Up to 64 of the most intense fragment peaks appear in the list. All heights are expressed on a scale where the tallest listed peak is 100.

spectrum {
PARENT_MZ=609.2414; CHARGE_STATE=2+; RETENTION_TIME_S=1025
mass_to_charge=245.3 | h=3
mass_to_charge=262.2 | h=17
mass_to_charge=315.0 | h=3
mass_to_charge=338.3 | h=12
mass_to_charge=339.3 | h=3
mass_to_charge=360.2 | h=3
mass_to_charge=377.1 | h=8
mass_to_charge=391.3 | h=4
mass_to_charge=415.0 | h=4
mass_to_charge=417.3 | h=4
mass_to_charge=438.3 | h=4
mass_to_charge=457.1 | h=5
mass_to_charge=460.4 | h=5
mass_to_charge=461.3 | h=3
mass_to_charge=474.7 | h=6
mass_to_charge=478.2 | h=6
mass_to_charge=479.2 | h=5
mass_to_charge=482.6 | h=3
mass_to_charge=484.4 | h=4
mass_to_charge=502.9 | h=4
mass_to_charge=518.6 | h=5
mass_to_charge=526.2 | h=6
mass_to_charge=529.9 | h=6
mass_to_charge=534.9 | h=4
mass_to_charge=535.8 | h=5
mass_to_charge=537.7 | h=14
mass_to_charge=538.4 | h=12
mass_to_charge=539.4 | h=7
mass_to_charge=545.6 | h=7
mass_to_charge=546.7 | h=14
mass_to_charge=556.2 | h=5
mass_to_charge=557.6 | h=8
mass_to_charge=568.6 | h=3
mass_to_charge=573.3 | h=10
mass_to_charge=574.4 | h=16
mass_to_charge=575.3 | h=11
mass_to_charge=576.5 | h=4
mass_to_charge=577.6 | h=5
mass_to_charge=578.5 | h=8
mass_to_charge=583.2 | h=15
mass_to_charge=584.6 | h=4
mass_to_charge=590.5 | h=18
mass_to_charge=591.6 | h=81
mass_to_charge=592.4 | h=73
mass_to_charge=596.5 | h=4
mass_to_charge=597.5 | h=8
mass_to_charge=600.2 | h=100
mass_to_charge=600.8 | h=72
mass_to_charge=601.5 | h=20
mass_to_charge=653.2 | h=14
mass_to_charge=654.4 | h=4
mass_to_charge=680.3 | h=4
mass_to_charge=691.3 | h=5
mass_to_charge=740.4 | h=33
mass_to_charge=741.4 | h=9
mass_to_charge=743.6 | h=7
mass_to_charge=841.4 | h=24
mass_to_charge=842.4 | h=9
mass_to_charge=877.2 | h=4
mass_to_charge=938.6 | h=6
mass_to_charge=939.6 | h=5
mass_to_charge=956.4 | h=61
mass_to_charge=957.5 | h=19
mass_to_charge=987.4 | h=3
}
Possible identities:
  FNDTSDM[+15.9949]ESR: high, 99%
Modifications: oxidation on M7
Molecular formula: C47H72N14O22S
Matched intensity: 38%
Backbone bonds with an ion: 6 of 9
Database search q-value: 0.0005
Organism: Butyrivibrio fibrisolvens
Precursor neutral mass: 1216.468 Da
Explained peaks: 600.2 is precursor-H2O(2+); 956.4 is y8; 740.4 is y6; 841.4 is y7; 957.5 is y8+i; 262.2 is y2 or b2; 653.2 is y5; 538.4 is y4; 741.4 is y6+i; 842.4 is y7+i; 478.2 is b4; 460.4 is b4-H2O; 680.3 is b6; 654.4 is y5+i; 391.3 is y3; 360.2 is b3-NH3

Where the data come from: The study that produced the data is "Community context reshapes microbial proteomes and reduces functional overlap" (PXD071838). Enzymatic digestion was performed using trypsin. Tandem mass spectra were obtained by CID. MS2 resolution: low (0.5 m/z tolerance).